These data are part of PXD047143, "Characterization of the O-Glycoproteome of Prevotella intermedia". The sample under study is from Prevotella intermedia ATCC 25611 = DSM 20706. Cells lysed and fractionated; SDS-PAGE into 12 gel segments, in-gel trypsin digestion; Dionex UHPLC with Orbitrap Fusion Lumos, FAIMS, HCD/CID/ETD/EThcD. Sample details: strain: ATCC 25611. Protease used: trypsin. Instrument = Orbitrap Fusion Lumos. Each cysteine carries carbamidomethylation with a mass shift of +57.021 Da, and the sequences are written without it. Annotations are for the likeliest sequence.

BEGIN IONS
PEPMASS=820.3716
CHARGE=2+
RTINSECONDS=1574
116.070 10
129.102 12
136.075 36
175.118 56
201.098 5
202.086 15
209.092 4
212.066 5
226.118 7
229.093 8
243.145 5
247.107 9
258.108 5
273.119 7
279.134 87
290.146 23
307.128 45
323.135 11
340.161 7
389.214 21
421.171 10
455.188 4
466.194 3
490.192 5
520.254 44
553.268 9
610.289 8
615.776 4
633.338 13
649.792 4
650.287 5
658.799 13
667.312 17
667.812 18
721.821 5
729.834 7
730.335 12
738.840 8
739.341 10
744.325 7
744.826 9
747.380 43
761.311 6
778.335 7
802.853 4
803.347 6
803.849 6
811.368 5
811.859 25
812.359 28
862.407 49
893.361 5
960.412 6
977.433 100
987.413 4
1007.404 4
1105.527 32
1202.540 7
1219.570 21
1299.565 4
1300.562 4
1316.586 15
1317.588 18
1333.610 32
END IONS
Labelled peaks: 136.075 -> imm Y | 175.118 -> y(1) | 201.098 -> internal NN-CO | 229.093 -> internal NN | 243.145 -> internal NK | 258.108 -> internal E(+14.02)N | 273.119 -> y(2)-NH3 | 279.134 -> a(2) | 290.146 -> y(2) | 307.128 -> b(2) | 389.214 -> y(3) | 421.171 -> b(3) | 520.254 -> y(4) | 553.268 -> y(9)++ | 610.289 -> y(10)++ | 633.338 -> y(5) | 658.799 -> y(11)-NH3++ | 667.312 -> y(11)++ | 667.812 -> y(11)++ isotope | 729.834 -> y(12)-H2O++ | 730.335 -> y(12)-H2O++ isotope | 738.840 -> y(12)++ | 739.341 -> y(12)++ isotope | 747.380 -> y(6) | 761.311 -> b(6)-NH3 | 778.335 -> b(6) | 811.368 -> precursor-H2O++ | 811.859 -> precursor-NH3++ | 812.359 -> precursor-NH3++ isotope | 862.407 -> y(7) | 893.361 -> b(7) | 960.412 -> y(8)-NH3 | 977.433 -> y(8) | 1007.404 -> b(8) | 1105.527 -> y(9) | 1202.540 -> y(10)-NH3 | 1219.570 -> y(10) | 1316.586 -> y(11)-NH3 | 1317.588 -> y(11)-NH3 isotope | 1333.610 -> y(11)
Possible sequences: {"YE(+14.02)NNKDDNIMVDR": "90%"}
Mods: methylation on E2 | Elemental formula: C67H106N20O26S | Monoisotopic mass: 1638.7308 Da | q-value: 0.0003 | Observed mass: 1638.729 Da